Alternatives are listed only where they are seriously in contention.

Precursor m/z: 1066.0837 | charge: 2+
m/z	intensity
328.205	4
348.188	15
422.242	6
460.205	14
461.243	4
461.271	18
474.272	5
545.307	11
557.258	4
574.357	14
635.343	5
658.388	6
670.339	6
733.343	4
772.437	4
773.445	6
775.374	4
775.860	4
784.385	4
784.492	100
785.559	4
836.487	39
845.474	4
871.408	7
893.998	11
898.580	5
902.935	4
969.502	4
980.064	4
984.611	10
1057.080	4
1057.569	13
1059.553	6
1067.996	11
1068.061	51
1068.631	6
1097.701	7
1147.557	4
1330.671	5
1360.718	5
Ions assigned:
y3	348.19
b5	460.21
y4	461.27
b6	557.26
y5	574.36
b7	670.34
b8	784.39
y7	784.49
y15^2	836.49
b9	871.41
y16^2	894.00
y9	984.61
precursor-18^2	1057.08
precursor-17^2	1057.57
y10	1097.70
b11	1147.56
b13-17	1330.67
Potential peptides:
- SSGLDPLNSYLSIPILINSK (confidence 0.85)
- SSGLDPLNSYLSLPILINSK (confidence 0.15)
PTMs: none
Error: -2.1 ppm
Intensity explained: 63%
Precursor neutral mass: 2130.153 Da

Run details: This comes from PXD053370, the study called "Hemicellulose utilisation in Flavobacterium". The sample was obtained from Flavobacterium sp. F52. Protein digestion was performed with trypsin. Instrument used: Orbitrap Fusion.